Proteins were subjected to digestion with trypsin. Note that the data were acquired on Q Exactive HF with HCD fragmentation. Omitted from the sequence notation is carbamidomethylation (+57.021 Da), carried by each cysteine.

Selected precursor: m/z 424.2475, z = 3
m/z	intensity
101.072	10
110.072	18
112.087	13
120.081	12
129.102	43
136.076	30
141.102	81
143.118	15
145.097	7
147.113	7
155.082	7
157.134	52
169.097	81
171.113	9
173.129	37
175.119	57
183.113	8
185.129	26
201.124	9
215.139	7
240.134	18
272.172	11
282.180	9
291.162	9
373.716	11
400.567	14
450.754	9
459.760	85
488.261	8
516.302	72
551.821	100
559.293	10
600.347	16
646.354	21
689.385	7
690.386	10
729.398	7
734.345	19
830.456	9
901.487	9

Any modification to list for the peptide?
No reportable modification.

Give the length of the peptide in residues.
13 residues long.

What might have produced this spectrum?
APAIATGLASSRR
Conf.: firm
Competing matches: none found

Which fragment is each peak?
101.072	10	unassigned
110.072	18	unassigned
112.087	13	immonium R-NH3
120.081	12	unassigned
129.102	43	unassigned
136.076	30	unassigned
141.102	81	a2
143.118	15	internal GL-CO
145.097	7	unassigned
147.113	7	unassigned
155.082	7	unassigned
157.134	52	internal AI-CO
169.097	81	b2
171.113	9	internal GL
173.129	37	unassigned
175.119	57	y1
183.113	8	unassigned
185.129	26	internal AI
201.124	9	unassigned
215.139	7	unassigned
240.134	18	b3
272.172	11	unassigned
282.180	9	internal PAI
291.162	9	unassigned
373.716	11	y7^2
400.567	14	y12^3
450.754	9	y9-H2O^2
459.760	85	y9^2
488.261	8	y4-NH3
516.302	72	y10^2
551.821	100	y11^2
559.293	10	y5-NH3
600.347	16	y12^2
646.354	21	unassigned
689.385	7	unassigned
690.386	10	unassigned
729.398	7	y7-NH3
734.345	19	unassigned
830.456	9	y8-NH3
901.487	9	y9-NH3